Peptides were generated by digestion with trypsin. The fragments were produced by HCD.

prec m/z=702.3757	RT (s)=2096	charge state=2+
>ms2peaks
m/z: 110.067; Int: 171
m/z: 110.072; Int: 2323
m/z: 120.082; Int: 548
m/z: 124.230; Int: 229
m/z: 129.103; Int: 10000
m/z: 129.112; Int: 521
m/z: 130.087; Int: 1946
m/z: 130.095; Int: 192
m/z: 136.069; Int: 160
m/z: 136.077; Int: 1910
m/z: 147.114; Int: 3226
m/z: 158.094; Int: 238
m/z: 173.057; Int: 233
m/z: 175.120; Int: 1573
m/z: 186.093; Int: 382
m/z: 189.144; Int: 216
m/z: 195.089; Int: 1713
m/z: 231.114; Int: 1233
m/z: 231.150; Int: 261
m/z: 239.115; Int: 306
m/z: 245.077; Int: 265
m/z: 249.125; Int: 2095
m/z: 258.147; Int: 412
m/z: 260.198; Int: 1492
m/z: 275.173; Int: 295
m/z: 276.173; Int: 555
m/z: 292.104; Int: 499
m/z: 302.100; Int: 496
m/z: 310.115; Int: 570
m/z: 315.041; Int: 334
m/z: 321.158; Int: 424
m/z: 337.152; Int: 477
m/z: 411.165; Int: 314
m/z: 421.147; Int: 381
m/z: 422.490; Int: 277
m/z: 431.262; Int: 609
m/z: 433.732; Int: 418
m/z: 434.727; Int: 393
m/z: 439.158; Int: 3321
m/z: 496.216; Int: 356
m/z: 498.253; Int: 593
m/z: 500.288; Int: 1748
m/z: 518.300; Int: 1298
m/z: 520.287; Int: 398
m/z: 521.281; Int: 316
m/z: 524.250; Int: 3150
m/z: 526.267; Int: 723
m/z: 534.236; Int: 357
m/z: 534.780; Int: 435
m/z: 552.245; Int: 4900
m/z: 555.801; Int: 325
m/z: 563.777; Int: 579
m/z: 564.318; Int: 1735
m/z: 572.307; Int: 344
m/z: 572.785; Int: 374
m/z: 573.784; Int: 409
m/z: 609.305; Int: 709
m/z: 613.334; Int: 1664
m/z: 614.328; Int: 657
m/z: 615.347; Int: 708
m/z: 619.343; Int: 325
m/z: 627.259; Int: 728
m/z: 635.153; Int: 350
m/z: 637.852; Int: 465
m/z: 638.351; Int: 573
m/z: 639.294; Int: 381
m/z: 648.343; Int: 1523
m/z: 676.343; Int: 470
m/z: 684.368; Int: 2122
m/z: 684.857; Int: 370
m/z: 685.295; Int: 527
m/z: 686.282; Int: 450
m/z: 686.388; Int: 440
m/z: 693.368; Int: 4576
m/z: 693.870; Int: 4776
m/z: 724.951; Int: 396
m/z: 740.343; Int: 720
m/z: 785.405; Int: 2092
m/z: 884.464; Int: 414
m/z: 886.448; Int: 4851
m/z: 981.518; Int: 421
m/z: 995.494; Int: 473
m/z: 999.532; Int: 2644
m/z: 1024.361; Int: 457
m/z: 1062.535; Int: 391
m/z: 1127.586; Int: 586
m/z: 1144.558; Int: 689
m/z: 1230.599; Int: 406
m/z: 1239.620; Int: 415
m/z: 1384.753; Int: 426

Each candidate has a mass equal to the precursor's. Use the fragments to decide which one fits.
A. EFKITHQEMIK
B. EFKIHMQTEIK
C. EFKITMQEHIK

A
The matched b and y ions number 14 for A, 9 for B and 11 for C.

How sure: confident, 99%
Labelled peaks:
  110.07 imm H
  120.08 imm F
  129.10 y1-H2O
  130.09 y1-NH3
  147.11 y1
  239.12 internal TH
  249.13 a2
  260.20 y2
  276.17 internal FK
  433.73 b7-H2O(2+)
  434.73 y7-H2O(2+)
  496.22 internal THQE
  498.25 b8-H2O(2+)
  500.29 b4-H2O
  518.30 b4
  520.29 y4
  555.80 y9-NH3(2+)
  563.78 b9-H2O(2+)
  564.32 y9(2+)
  572.79 b9(2+)
  619.34 b5
  637.85 y10(2+)
  638.35 y10(2+) isotope
  648.34 y5
  693.37 parent-H2O(2+)
  693.87 parent-NH3(2+)
  785.41 y6
  884.46 b7
  886.45 y7
  981.52 y8-H2O
  995.49 b8-H2O
  999.53 y8
  1144.56 b9
  1239.62 b10-H2O